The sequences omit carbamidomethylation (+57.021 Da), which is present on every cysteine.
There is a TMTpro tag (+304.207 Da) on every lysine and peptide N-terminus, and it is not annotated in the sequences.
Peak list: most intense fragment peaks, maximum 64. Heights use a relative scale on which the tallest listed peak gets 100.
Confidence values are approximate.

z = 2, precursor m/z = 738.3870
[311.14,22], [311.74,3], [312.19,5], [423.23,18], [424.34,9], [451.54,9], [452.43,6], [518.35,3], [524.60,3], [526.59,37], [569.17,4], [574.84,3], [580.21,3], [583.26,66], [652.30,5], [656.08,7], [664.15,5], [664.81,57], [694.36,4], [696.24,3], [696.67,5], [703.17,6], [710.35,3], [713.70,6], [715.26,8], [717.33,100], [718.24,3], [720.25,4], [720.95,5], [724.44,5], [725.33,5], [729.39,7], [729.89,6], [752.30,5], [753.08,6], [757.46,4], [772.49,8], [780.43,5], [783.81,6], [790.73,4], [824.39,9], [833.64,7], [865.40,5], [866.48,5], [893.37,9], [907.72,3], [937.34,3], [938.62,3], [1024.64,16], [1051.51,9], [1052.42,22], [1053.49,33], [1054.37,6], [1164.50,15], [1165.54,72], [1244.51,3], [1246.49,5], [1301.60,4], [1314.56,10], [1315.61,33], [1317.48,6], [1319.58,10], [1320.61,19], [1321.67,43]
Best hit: FMIQGGDFTR
Match probability: 99%
Also possible: none
Mods: only the fixed ones
Molecular formula: C60[13C]7H103N15[15N]2O18S
Monoisotopic mass: 1474.7563 Da
Mass error: +2.1 ppm
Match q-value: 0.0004
Neutral mass: 1474.759 Da
Peptide ends: one end was not made by the enzyme
Fragment annotation:
[311.14,22] "?", [311.74,3] "?", [312.19,5] "?", [423.23,18] "y3", [424.34,9] "?", [451.54,9] "?", [452.43,6] "?", [518.35,3] "?", [524.60,3] "?", [526.59,37] "?", [569.17,4] "?", [574.84,3] "?", [580.21,3] "?", [583.26,66] "b2", [652.30,5] "y6", [656.08,7] "?", [664.15,5] "?", [664.81,57] "?", [694.36,4] "?", [696.24,3] "b3", [696.67,5] "?", [703.17,6] "?", [710.35,3] "?", [713.70,6] "?", [715.26,8] "?", [717.33,100] "?", [718.24,3] "?", [720.25,4] "?", [720.95,5] "?", [724.44,5] "?", [725.33,5] "?", [729.39,7] "p-H2O^2+", [729.89,6] "?", [752.30,5] "?", [753.08,6] "?", [757.46,4] "?", [772.49,8] "?", [780.43,5] "y7", [783.81,6] "?", [790.73,4] "?", [824.39,9] "b4", [833.64,7] "?", [865.40,5] "?", [866.48,5] "?", [893.37,9] "y8", [907.72,3] "?", [937.34,3] "?", [938.62,3] "?", [1024.64,16] "y9", [1051.51,9] "?", [1052.42,22] "?", [1053.49,33] "b7", [1054.37,6] "b7 iso1", [1164.50,15] "?", [1165.54,72] "?", [1244.51,3] "?", [1246.49,5] "?", [1301.60,4] "b9", [1314.56,10] "?", [1315.61,33] "?", [1317.48,6] "?", [1319.58,10] "?", [1320.61,19] "?", [1321.67,43] "?"

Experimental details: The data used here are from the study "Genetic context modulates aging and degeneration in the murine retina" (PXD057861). Sample species: Mus musculus. Proteomics part of a multi-omics study of retinal aging across nine genetically diverse mouse strains (C57BL/6J, 129S1/SvImJ, NZO/HlLtJ, WSB/EiJ, CAST/EiJ, PWK/PhJ, NOD/ShiLtJ, A/J, BALB/cJ) at 4, 12 and 18+ months in both sexes. Retinal samples were randomized into TMTpro 16-plex multiplexes with a pooled carrier channel, so each run mixes strains and ages. Conditions of this sample: material: retina; mixed conditions: nine mouse strains at 4, 12 and 18 months, both sexes, plus pooled carrier channel. The peptides result from digestion with trypsin. Spectra were recorded on Orbitrap Eclipse using CID fragmentation. Fragment masses are of low resolution, good to about 0.5 m/z.